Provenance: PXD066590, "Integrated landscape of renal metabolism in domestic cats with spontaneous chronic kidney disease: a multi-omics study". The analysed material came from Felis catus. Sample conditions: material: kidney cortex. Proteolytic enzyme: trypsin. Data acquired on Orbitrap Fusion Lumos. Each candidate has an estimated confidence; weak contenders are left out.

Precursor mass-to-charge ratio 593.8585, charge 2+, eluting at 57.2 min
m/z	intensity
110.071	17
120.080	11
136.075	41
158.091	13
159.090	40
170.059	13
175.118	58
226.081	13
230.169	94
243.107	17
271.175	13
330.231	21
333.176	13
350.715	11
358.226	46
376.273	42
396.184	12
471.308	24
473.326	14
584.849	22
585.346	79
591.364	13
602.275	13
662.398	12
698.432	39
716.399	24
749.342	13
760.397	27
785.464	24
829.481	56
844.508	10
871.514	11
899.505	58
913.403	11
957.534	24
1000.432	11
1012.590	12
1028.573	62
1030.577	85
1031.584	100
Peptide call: [TMT6plex]-QINLSNIR
How sure: very high, 99%
Also possible: nothing close
Elemental formula: C48[13C]4H92N15[15N]O15
Error: -0.7 ppm
Matched intensity: 49%
Bonds covered: 7 of 7
Source protein: Staphylococcal nuclease domain-containing protein (SND1, A0ABI7WSD9)
Taxon: Felis catus
Measured neutral mass: 1185.702 Da
Residues whose order the peaks leave open: none
Fragment assignments: {"158.091": "y1-NH3", "175.118": "y1", "230.169": "intact tag", "271.175": "y2-NH3", "330.231": "a1", "358.226": "b1", "471.308": "b2", "584.849": "precursor-H2O^2+", "585.346": "b3", "698.432": "b4", "716.399": "y6", "785.464": "b5", "829.481": "y7", "871.514": "a6", "899.505": "b6", "1012.590": "b7"}